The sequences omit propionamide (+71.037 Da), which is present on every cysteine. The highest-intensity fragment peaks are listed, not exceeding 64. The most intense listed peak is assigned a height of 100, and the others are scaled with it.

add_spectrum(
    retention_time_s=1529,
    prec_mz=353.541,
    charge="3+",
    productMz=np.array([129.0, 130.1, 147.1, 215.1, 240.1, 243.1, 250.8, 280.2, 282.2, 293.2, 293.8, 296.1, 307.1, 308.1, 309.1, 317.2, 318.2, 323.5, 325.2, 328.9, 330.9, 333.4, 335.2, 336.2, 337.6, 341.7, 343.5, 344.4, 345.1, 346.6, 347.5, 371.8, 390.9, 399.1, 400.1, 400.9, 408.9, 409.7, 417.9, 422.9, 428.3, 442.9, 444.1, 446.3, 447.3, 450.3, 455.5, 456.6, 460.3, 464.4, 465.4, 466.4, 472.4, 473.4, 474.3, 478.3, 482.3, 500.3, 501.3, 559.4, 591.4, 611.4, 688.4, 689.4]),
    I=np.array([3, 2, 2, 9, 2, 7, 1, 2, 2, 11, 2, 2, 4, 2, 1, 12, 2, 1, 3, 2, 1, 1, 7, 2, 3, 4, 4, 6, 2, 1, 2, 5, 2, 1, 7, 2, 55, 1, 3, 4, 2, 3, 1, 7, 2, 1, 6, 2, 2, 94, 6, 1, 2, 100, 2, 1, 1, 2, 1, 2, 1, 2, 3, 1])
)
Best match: IEKELEGLK (prob. 99%)
Share of listed intensity explained: 67%; Bond coverage: 7 of 8
Fragment annotation: 147.1 -> y1, 243.1 -> b2, 317.2 -> y3, 371.8 -> b6^2, 408.9 -> y7^2, 446.3 -> y4, 447.3 -> y4 isotope, 464.4 -> y8-H2O^2, 473.4 -> y8^2, 500.3 -> b4, 688.4 -> y6, 689.4 -> y6 isotope

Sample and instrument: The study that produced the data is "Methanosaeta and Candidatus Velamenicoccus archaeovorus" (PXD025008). Sample details: run type: fraction series; organism: Methanosaeta and Candidatus Velamenicoccus archaeovorus (enrichment culture); material: cells; medium: methanogenic medium with limonene as carbon source; extract: 10 000 S pellet (10kS cells); fraction: gel slice 04. The digesting enzyme was trypsin. Instrument = LTQ Orbitrap Velos; fragmentation = CID. MS2 resolution: low (0.5 m/z tolerance).